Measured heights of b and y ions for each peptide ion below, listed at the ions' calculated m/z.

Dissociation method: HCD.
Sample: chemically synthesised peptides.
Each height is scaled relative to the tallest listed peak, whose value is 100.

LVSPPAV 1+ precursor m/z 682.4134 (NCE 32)
189.12 2 y2
213.16 2 b2
286.18 22 y3
300.19 1 b3
383.23 100 y4
397.24 1 b4
470.26 16 y5
565.33 1 b6

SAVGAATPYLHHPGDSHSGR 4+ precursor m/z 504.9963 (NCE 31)
159.08 27 b2
175.12 2 y1
258.14 6 b3
272.14 5 y5(2+)
315.17 2 b4
319.17 4 y3
386.20 2 b5
406.69 26 y8(2+)
454.88 2 y12(3+)
456.23 2 y4
457.24 1 b6
475.22 11 y9(2+)
487.23 50 y13(3+)
520.91 17 y14(3+)
521.25 13 b16(3+)
543.26 12 y5
543.74 13 y10(2+)
544.59 2 y15(3+)
568.27 4 y16(3+)
587.28 10 y17(3+)
600.29 10 y11(2+)
658.29 2 y6
681.82 13 y12(2+)
715.31 4 y7
730.34 100 y13(2+)
780.87 14 y14(2+)
781.37 12 b16(2+)
812.36 42 y8
816.39 9 y15(2+)
851.91 2 y16(2+)
880.42 6 y17(2+)
949.42 14 y9
1086.48 4 y10

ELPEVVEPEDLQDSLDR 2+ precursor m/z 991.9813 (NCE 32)
175.12 9 y1
243.13 3 b2
340.19 1 b3
403.23 1 y3
469.23 6 b4
490.26 14 y4
568.30 6 b5
594.28 5 y10(2+)
605.29 3 y5
667.37 4 b6
733.35 3 y6
796.41 2 b7
846.43 17 y7
870.92 5 y15(2+)
961.46 5 y8
1090.50 6 y9
1187.55 100 y10
1316.60 40 y11
1415.66 41 y12
1514.73 10 y13
1643.78 3 y14
1740.83 4 y15

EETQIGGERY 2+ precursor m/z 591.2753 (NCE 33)
182.08 2 y1
259.09 20 b2
338.18 9 y2
360.14 4 b3
467.22 3 y3
488.20 4 b4
524.25 12 y4
581.27 100 y5
694.35 39 y6
822.41 11 y7
923.46 15 y8

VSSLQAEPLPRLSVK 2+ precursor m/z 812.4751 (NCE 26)
147.11 7 y1
187.11 3 b2
246.18 4 y2
274.14 4 b3
333.21 3 y3
387.22 6 b4
515.28 11 b5
586.32 9 b6
619.37 12 y11(2+)
675.91 12 y12(2+)
689.89 5 b13(2+)
699.45 27 y6
715.36 18 b7
719.42 17 y13(2+)
739.42 4 b14(2+)
762.94 13 y14(2+)
909.59 100 y8
925.50 8 b9
1038.63 29 y9
1109.67 39 y10
1237.73 15 y11
1291.74 2 b12
1378.77 1 b13
1477.84 6 b14

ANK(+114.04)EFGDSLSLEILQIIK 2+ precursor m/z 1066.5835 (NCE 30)
147.11 17 y1
260.20 40 y2
373.28 34 y3
428.23 90 b3
501.34 43 y4
557.27 64 b4
614.42 59 y5
703.33 22 b12(2+)
704.34 44 b5
727.51 29 y6
759.88 18 b13(2+)
761.36 13 b6
816.42 7 b14(2+)
856.55 39 y7
876.38 15 b7
963.42 13 b8
969.63 27 y8
974.04 31 y16(2+)
1056.67 72 y9
1076.50 17 b9
1169.75 29 y10
1256.78 50 y11
1276.62 8 b11
1371.81 24 y12
1405.66 11 b12
1428.83 100 y13
1518.74 15 b13
1575.90 75 y14
1704.94 34 y15

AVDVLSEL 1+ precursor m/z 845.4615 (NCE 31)
171.11 11 b2
261.14 4 y2
286.14 100 b3
348.18 5 y3
385.21 56 b4
461.26 3 y4
498.29 11 b5
585.32 4 b6
714.37 2 b7

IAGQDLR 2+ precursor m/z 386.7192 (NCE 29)
175.12 10 y1
185.13 16 b2
288.20 49 y2
403.23 5 y3
531.29 5 y4
588.31 87 y5
659.35 100 y6

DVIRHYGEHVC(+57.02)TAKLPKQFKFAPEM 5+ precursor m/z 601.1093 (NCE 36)
150.06 100 y1
215.10 8 b2
279.10 4 y2
311.18 5 b5(2+)
328.19 7 b3
369.85 2 b9(3+)
376.15 19 y3
392.71 2 b6(2+)
402.87 1 b10(3+)
421.22 3 b7(2+)
456.22 3 b11(3+)
484.29 8 b4
485.74 10 b8(2+)
489.90 1 b12(3+)
554.27 60 b9(2+)
563.29 1 y9(2+)
593.97 9 b15(3+)
603.80 20 b10(2+)
621.35 19 b5
626.32 2 b16(3+)
669.02 4 b17(3+)
683.82 9 b11(2+)
711.71 4 b18(3+)
721.04 2 y18(3+)
734.34 7 b12(2+)
760.73 3 b19(3+)
769.86 10 b13(2+)
784.41 6 b6
818.45 2 y14(2+)
833.91 13 b14(2+)
841.43 3 b7
852.45 3 b21(3+)
869.42 3 y7
876.13 2 b22(3+)
890.45 6 b15(2+)
970.47 14 b8
1107.53 4 b9
1206.60 2 b10